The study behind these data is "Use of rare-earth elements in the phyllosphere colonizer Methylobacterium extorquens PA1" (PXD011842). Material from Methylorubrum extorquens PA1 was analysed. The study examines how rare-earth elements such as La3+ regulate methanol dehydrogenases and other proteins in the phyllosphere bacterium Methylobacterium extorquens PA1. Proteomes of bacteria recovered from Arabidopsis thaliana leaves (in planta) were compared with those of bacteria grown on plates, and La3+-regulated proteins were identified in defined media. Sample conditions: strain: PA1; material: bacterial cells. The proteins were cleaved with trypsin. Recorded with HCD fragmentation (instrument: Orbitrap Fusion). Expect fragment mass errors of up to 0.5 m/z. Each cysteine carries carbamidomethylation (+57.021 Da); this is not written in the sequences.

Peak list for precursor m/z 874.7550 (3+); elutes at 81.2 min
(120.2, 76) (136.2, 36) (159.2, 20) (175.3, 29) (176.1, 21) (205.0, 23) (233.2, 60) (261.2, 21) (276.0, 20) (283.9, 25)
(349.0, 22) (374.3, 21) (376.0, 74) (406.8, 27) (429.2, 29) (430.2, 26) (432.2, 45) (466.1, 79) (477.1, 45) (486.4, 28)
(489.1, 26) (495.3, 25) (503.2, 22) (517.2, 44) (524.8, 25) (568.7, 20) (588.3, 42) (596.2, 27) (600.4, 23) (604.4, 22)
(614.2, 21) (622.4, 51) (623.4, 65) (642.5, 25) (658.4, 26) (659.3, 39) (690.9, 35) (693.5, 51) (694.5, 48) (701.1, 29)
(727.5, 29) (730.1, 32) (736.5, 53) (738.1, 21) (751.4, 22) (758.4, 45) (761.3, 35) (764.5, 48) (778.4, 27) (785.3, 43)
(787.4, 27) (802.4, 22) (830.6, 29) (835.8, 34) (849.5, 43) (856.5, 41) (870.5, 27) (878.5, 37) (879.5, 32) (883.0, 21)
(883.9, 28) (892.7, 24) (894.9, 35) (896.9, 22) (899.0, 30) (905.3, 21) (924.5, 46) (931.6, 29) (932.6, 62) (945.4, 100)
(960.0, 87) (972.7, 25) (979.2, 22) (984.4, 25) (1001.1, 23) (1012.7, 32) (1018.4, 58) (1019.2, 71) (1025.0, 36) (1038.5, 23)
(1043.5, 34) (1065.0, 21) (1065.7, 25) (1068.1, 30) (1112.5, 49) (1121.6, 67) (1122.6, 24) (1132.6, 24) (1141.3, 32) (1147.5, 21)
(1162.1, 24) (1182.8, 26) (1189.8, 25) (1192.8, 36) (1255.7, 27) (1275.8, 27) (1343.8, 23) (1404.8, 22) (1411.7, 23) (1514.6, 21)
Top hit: GAGYQPGEPNFAAIQGWNAAGVYQR
Chance of being right: 0.99
Calculated monoisotopic mass: 2621.2411 Da
Precursor mass error: +0.8 ppm
Backbone bonds with an ion: 10 of 24
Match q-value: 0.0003
Observed mass: 2621.243 Da
Order not fixed by the main ion series: G1-Q5, G7-P9, N10-Q15, G16-W17, G21-V22, Y23-Q24
What each peak is: {"120.2": "immonium F", "136.2": "immonium Y", "159.2": "immonium W", "175.3": "y1+", "466.1": "y3+", "477.1": "b5+", "604.4": "y5-H2O+", "614.2": "b7-NH3+", "622.4": "y5+", "693.5": "y6+", "751.4": "b15++", "764.5": "y7+", "878.5": "y8+", "883.9": "y16++", "1001.1": "b20++", "1025.0": "y19++", "1121.6": "y10+", "1122.6": "y10+ M+1"}